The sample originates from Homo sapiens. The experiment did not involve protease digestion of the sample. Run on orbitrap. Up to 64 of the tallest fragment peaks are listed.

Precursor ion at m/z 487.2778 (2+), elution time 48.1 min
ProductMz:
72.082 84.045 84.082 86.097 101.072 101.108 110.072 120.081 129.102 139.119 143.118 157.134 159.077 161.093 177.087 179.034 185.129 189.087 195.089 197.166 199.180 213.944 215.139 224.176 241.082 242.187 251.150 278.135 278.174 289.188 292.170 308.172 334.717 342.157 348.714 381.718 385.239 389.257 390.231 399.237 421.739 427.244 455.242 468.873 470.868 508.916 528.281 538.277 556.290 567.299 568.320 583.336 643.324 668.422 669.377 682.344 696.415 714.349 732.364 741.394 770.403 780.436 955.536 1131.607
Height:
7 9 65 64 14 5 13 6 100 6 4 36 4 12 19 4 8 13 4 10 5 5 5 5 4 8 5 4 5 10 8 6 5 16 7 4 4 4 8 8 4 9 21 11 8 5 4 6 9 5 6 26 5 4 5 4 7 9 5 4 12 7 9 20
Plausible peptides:
* KLFGHLTSA (confident, 99%)
Chemical formula: C45H72N12O12 | Theoretical neutral mass: 972.5393 Da | Error: +1.8 ppm | Intensity explained: 46% | Protein match: Protein PHTF2 (PHTF2, Q8N3S3) | Observed mass: 972.541 Da | Residues whose order the peaks leave open: K1-L2, S8-A9
Peak labels: {"y2 +SA": 177.09, "y3 +T": 278.14, "y5 +HL": 528.28, "y7 +FG": 732.36, "b2 +KL": 242.19, "b3 +F": 389.26, "b5 +GH": 583.34, "b5^2": 292.17, "b6 +L": 696.42, "b6^2": 348.71, "b7^2 +T": 399.24, "y2-18": 159.08, "y6-18": 567.30, "y7-18": 714.35, "b2-18": 224.18, "b7-17": 780.44, "b7-18^2": 390.23, "a1": 101.11, "a6": 668.42, "internal GHL": 308.17, "internal FGH": 342.16, "internal LFGH": 455.24, "Imm-K-17": 84.08, "Imm-L/I": 86.10, "Imm-H": 110.07, "Imm-F": 120.08}